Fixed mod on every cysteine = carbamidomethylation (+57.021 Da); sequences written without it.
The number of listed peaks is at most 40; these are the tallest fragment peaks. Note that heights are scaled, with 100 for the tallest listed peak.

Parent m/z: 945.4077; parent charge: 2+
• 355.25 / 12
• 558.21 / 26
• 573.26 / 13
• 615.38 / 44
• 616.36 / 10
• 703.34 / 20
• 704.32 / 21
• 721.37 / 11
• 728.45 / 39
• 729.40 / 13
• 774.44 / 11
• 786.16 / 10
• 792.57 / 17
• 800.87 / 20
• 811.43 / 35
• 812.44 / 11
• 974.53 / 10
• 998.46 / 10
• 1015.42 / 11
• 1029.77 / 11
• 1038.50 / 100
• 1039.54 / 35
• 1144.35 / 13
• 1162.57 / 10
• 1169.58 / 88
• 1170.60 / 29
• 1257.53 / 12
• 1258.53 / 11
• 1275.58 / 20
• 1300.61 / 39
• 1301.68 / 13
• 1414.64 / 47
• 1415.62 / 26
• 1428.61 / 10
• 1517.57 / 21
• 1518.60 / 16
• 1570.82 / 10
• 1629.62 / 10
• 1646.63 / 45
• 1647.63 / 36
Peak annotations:
ion	m/z
y6	558.21
y7	615.38
y8	728.45
y10	1038.50
y11	1169.58
y12	1300.61
y13	1414.64
y14++	800.87
b6	721.37
b8	1015.42
b9	1162.57
b10	1275.58
b14	1517.57
b15	1646.63
y3-H2O	355.25
b5-NH3	573.26
b6-H2O	703.34
b6-NH3	704.32
b8-NH3	998.46
b9-H2O	1144.35
b10-H2O	1257.53
b13-H2O	1428.61
b15-NH3	1629.62
y7 iso1	616.36
y8 iso1	729.40
y10 iso1	1039.54
y11 iso1	1170.60
y12 iso1	1301.68
y13 iso1	1415.62
b14 iso1	1518.60
b15 iso1	1647.63
Proposed sequence: SMAWNMMYM(+15.99)LGGGAEPK
Assignment confidence: high
PTMs: oxidation on M9 | Monoisotopic mass: 1888.7980 Da | Precursor error: +1.5 ppm | Intensity explained: 87% | Bond coverage: 11 of 16 | Measured neutral mass: 1888.801 Da

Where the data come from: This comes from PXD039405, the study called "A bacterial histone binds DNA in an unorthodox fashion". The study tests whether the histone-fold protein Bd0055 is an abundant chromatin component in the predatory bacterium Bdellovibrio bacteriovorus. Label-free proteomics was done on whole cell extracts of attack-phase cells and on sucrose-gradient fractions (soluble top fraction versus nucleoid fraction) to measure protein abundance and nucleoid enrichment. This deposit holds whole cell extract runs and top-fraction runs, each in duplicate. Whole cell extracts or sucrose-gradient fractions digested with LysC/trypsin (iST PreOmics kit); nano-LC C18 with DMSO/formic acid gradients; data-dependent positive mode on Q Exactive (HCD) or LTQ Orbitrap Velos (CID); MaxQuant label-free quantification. Sample details: organism: Bdellovibrio bacteriovorus; material: cells; extract: sucrose gradient top fraction (soluble cytosolic proteins); method: LTQ Orbitrap Velos, CID, 120 min stepped gradient. Proteolysis was carried out with trypsin. Fragmentation by CID. Fragments were measured at unit resolution, so match them within 0.5 m/z.